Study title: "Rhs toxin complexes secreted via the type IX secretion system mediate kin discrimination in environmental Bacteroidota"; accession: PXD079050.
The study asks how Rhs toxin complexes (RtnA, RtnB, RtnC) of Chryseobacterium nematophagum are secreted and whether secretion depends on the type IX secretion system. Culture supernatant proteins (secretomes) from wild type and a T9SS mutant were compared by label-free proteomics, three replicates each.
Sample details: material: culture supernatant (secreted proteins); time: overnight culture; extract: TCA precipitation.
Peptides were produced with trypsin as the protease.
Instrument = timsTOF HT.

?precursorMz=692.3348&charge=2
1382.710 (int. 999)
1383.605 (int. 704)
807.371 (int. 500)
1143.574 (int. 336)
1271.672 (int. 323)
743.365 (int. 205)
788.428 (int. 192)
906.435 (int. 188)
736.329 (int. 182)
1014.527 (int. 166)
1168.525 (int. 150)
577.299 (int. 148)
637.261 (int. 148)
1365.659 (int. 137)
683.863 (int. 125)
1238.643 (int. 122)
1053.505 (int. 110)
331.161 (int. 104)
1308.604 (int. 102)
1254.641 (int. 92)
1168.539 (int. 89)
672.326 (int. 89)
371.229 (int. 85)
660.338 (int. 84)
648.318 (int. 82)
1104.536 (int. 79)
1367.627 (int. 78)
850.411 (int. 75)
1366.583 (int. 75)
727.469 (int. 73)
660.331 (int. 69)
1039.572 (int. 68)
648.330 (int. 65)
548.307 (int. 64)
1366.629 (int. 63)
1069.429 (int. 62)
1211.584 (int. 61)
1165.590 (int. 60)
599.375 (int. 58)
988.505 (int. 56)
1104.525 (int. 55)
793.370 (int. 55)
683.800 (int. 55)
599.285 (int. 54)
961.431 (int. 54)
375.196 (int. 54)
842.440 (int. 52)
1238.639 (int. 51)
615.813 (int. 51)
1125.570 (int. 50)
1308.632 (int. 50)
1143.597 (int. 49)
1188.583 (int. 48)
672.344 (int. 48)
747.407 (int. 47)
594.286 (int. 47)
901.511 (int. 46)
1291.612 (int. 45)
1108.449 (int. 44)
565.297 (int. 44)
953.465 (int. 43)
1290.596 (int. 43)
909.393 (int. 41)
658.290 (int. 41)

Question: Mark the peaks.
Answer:
y3: 375.196
y5: 637.261
y6: 736.329
y7: 807.371
y8: 906.435
y9: 1053.505
y10: 1168.525
b3: 331.161
b5: 577.299
b6: 648.330
b7: 747.407
y6-CH4SO: 672.326
y7-CH4SO: 743.365
y8-CH4SO: 842.440
y10-CH4SO: 1104.536
precursor-CH4SO++: 660.331

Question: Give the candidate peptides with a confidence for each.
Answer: SKDFVAVM[Oxidation]DEAR
P(correct): 99%
Other contenders: none found